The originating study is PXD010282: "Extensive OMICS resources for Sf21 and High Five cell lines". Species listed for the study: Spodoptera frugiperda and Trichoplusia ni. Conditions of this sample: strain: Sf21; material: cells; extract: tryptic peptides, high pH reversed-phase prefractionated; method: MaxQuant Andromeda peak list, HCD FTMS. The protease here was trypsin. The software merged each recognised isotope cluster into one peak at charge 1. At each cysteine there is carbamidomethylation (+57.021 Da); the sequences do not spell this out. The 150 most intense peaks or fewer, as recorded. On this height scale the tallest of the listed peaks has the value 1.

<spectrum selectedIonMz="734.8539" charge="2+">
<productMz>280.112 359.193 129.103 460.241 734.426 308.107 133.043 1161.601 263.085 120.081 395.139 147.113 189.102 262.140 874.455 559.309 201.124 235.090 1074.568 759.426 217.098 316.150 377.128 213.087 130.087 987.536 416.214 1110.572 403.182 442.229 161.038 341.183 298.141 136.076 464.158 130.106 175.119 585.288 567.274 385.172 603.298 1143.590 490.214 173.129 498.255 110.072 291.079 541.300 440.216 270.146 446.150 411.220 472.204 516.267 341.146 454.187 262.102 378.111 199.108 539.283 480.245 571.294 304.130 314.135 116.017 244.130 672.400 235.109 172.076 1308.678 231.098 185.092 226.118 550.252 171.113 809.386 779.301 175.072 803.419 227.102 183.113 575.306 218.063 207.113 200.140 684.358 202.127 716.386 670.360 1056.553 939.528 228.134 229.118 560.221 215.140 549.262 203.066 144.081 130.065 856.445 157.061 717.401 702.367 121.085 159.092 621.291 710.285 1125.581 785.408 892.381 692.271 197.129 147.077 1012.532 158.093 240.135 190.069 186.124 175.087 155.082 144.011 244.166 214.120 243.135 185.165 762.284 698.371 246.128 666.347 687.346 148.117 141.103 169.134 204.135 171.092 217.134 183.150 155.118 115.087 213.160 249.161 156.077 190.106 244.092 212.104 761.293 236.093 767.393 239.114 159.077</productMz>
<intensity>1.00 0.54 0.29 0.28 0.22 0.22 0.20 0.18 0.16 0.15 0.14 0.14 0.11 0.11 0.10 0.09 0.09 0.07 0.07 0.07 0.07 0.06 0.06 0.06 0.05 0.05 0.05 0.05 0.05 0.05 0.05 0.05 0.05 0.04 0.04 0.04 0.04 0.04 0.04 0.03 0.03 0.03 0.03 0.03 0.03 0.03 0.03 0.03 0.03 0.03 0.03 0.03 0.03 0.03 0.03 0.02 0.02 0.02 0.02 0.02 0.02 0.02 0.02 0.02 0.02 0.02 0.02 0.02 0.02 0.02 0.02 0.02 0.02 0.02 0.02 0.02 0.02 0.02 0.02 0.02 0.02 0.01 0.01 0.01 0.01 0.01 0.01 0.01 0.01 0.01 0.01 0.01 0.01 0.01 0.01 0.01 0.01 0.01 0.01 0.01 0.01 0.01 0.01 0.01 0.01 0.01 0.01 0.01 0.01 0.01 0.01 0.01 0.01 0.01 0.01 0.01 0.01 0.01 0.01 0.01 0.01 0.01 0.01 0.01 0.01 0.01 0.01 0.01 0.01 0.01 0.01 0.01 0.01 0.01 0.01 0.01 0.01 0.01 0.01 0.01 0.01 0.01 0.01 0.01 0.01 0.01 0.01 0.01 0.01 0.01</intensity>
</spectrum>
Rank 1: CFSSLDSIVTPDK (0.99)
Modified residues: only the fixed ones
Elemental formula: C63H101N15O23S
Calculated mass: 1467.6915 Da
Precursor mass error: +1.2 ppm
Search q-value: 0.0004
Observed mass: 1467.693 Da
Peak annotations:
a2 280.112
y3 359.193
y1-H2O 129.103
y4 460.241
b2 308.107
a1 133.043
y11 1161.601
imm. F 120.081
b3 395.139
y1 147.113
y2 262.140
y8 874.455
y5 559.309
SL internal 201.124
y10 1074.568
y7 759.426
FS-H2O internal 217.098
SLD internal 316.150
b3-H2O 377.128
PD internal 213.087
y1-NH3 130.087
y9 987.536
SSLD internal 403.182
y4-H2O 442.229
y3-H2O 341.183
SLD-H2O internal 298.141
b4-H2O 464.158
y1-H2O+i 130.106
y11-H2O 1143.590
SL-CO internal 173.129
y5-H2O 541.300
TP internal 199.108
TPD internal 314.135
y2-H2O 244.130
y6 672.400
FS internal 235.109
y12 1308.678
PD-CO internal 185.092
TP-CO internal 171.113
b7-H2O 779.301
SS internal 175.072
SL-H2O internal 183.113
FS-CO internal 207.113
SL internal+i 202.127
y10-H2O 1056.553
LD internal 229.118
DS internal 203.066
y8-H2O 856.445
SS-H2O internal 157.061
imm. F+i 121.085
b6 710.285
b8-H2O 892.381
b6-H2O 692.271
SS-CO internal 147.077
IV-CO internal 185.165
y1+i 148.117
IV internal 213.160